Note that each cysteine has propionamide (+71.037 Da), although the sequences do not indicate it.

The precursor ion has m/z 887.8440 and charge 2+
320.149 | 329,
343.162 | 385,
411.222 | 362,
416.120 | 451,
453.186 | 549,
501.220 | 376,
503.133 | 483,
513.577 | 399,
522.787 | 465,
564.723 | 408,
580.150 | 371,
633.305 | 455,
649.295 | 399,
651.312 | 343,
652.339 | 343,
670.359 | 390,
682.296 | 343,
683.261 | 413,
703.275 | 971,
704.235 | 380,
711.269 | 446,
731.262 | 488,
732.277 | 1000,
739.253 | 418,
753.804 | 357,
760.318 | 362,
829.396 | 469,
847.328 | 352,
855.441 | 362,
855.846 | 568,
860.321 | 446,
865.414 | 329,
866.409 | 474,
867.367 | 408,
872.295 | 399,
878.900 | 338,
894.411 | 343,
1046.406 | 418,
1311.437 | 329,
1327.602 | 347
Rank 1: FMSDAYM(+15.99)GCDQEYK
Certainty: long shot, 35%
Alternative assignments: FM(+15.99)SDAYMGCDQEYK (long shot, 10%)
These differ only in where the modification sits.
Observed mass: 1773.673 Da
Matched peaks (top candidate):
mz,ion
682.296,y5+
855.846,precursor-CH4SO++

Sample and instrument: In terms of species, the sample is from Homo sapiens. Sample conditions: material: cerebral cortex; clinical group: chronic traumatic encephalopathy; extract: sarkosyl-insoluble fraction. Digestion was done with trypsin. Source instrument: timsTOF Pro.